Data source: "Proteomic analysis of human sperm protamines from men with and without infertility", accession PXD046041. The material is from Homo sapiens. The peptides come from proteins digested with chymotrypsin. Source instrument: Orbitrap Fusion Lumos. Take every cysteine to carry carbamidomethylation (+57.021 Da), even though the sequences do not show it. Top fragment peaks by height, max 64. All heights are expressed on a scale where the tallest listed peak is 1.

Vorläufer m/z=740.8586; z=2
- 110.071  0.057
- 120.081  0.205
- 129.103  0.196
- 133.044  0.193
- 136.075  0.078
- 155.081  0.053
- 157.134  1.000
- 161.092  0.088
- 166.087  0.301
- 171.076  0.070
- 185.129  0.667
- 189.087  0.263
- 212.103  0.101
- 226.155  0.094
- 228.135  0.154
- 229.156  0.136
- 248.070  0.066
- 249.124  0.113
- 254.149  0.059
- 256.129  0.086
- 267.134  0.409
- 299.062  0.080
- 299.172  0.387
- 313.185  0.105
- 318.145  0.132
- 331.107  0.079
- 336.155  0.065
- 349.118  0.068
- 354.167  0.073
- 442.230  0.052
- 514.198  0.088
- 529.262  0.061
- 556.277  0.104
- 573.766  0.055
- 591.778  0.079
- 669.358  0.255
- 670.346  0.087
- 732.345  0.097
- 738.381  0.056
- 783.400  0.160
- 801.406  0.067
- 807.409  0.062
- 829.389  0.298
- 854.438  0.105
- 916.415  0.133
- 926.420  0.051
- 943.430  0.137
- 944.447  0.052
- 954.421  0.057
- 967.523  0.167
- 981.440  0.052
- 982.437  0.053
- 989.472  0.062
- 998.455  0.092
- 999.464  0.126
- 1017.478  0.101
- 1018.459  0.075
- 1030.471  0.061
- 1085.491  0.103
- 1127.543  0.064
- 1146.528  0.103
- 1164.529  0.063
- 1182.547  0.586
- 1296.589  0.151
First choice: AINPSKENLCSTF
ID confidence: secure
Chemical formula: C63H101N17O22S
Theoretical neutral mass: 1479.7028 Da
From protein: Alpha-S2-casein (CSN1S2, P02663)
Residues: 42-54
Taxon: Bos taurus
Precursor neutral mass: 1479.703 Da
Termini: one end was not made by the enzyme
What each peak is:
- 110.071  0.057 ?
- 120.081  0.205 immonium F
- 129.103  0.196 ?
- 133.044  0.193 immonium C(cam)
- 136.075  0.078 ?
- 155.081  0.053 ?
- 157.134  1.000 a2+
- 161.092  0.088 int ST-CO
- 166.087  0.301 y1+
- 171.076  0.070 int ST-H2O
- 185.129  0.667 b2+
- 189.087  0.263 int ST
- 212.103  0.101 int NP
- 226.155  0.094 ?
- 228.135  0.154 int IN
- 229.156  0.136 ?
- 248.070  0.066 int CS
- 249.124  0.113 y2-H2O+
- 254.149  0.059 ?
- 256.129  0.086 ?
- 267.134  0.409 y2+
- 299.062  0.080 ?
- 299.172  0.387 b3+
- 313.185  0.105 int PSK
- 318.145  0.132 ?
- 331.107  0.079 int CST-H2O
- 336.155  0.065 y3-H2O+
- 349.118  0.068 int CST
- 354.167  0.073 y3+
- 442.230  0.052 int PSKE
- 514.198  0.088 y4+
- 529.262  0.061 ?
- 556.277  0.104 int PSKEN
- 573.766  0.055 ?
- 591.778  0.079 y10++
- 669.358  0.255 int PSKENL
- 670.346  0.087 ?
- 732.345  0.097 p-NH3++
- 738.381  0.056 ?
- 783.400  0.160 ?
- 801.406  0.067 ?
- 807.409  0.062 ?
- 829.389  0.298 ?
- 854.438  0.105 b8+
- 916.415  0.133 ?
- 926.420  0.051 ?
- 943.430  0.137 ?
- 944.447  0.052 ?
- 954.421  0.057 ?
- 967.523  0.167 b9+
- 981.440  0.052 y8-NH3+
- 982.437  0.053 y8-NH3+ 13C
- 989.472  0.062 ?
- 998.455  0.092 y8+
- 999.464  0.126 ?
- 1017.478  0.101 ?
- 1018.459  0.075 ?
- 1030.471  0.061 ?
- 1085.491  0.103 y9+
- 1127.543  0.064 b10+
- 1146.528  0.103 ?
- 1164.529  0.063 y10-H2O+
- 1182.547  0.586 y10+
- 1296.589  0.151 y11+